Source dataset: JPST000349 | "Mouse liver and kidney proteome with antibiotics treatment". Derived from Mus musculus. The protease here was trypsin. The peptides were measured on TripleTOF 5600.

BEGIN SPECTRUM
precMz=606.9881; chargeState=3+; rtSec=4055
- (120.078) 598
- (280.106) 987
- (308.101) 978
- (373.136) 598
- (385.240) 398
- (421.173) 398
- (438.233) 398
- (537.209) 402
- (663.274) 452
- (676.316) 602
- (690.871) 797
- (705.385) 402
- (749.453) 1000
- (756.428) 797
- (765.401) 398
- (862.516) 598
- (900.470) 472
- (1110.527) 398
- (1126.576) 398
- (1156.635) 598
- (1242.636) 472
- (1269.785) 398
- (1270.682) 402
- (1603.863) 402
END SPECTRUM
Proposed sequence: C[Carbamidomethyl]FLQNFFINHLLPR
Estimated confidence: 90%
PTMs: carbamidomethylation on C1; Chemical formula: C86H127N23O19S; Calculated mass: 1817.9399 Da; Precursor error: +1.4 ppm; From protein: 11-beta-hydroxysteroid dehydrogenase type 2 (Hsd11b2, P51661); Neutral mass: 1817.942 Da; Residues whose order the peaks leave open: C1-F2, L3-Q4, N9-R14
Identified fragments: {"y6": 749.453, "a2": 280.106, "b2": 308.101, "y12++": 756.428, "Imm-F": 120.078, "y7": 862.516, "y9": 1156.635, "b5": 663.274, "y10": 1270.682, "b12-H2O++": 765.401}